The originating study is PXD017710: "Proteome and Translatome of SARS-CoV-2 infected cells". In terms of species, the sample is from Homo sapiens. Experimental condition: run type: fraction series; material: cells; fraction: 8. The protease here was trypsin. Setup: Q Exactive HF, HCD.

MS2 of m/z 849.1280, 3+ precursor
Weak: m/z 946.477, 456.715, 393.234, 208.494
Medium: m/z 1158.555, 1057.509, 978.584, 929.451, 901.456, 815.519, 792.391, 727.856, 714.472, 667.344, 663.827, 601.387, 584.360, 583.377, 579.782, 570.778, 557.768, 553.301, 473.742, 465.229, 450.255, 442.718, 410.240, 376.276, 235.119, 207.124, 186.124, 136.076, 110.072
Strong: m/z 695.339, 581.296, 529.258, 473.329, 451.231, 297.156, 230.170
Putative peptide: [+229.1629]-YGMNPHQTPAQLYTLQPK[+229.1629]
Confidence: 99%
Mods: a TMT 6/10/11-plex tag on the N-terminus and a TMT 6/10/11-plex tag on K18
Chemical formula: C110[13C]8H183N27[15N]2O31S
Cleavages seen: 16 of 17
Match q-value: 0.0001
Protein: Bifunctional purine biosynthesis protein ATIC (ATIC, P31939)
Protein positions: 208-225
Order not fixed by the main ion series: P9-A10
Peaks accounted for:
110.072	immonium H
136.076	immonium Y
207.124	internal PH-CO
230.170	intact tag
235.119	internal PH
297.156	internal PAQ
376.276	y1
393.234	b1
410.240	internal PAQL
450.255	b2
456.715	b6-NH3(2+)
465.229	b6(2+)
473.329	y2
529.258	b7(2+)
553.301	a3
570.778	b8-H2O(2+)
579.782	b8(2+)
581.296	b3
583.377	y3-H2O
584.360	y3-NH3
601.387	y3
663.827	b10(2+)
667.344	a4
695.339	b4
714.472	y4
727.856	b11(2+)
792.391	b5
815.519	y5
901.456	a6
929.451	b6
978.584	y6
1057.509	b7
1158.555	b8